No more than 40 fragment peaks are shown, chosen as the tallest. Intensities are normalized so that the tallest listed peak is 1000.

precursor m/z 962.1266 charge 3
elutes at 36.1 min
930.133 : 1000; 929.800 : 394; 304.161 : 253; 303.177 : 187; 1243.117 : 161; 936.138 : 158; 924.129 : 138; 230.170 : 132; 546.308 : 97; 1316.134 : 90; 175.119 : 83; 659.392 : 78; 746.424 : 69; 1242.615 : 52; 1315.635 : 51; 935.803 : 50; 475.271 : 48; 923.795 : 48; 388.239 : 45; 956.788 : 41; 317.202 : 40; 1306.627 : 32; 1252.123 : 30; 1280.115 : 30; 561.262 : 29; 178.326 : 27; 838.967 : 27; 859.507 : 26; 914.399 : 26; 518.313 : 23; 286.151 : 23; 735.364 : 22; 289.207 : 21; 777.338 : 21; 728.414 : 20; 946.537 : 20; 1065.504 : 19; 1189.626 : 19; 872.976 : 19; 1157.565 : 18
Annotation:
| m/z | ion |
|---|---|
| 303.177 | y2 |
| 230.170 | intact tag |
| 546.308 | b4 |
| 175.119 | y1 |
| 659.392 | b5 |
| 746.424 | b6 |
| 1242.615 | b21-H3PO4^2+ |
| 475.271 | b3 |
| 388.239 | b2 |
| 317.202 | b1 |
| 859.507 | b7 |
| 518.313 | a4 |
| 286.151 | y2-NH3 |
| 289.207 | a1 |
| 728.414 | b6-H2O |
| 946.537 | b8 |
| 1189.626 | b11 |
| 872.976 | b14-H3PO4^2+ |
Candidate: (tmt)-SASALSISGGEEK(tmt)S(ph)EHSEAADQR
Probability: 80%
Next best: (tmt)-SASALSISGGEEK(tmt)SEHS(ph)EAADQR (20%)
Positional isomers that this scan does not fully resolve.

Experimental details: The sample analysed here came from Mus musculus. Digestion enzyme: trypsin. Mass spectrometer used: Orbitrap Fusion Lumos.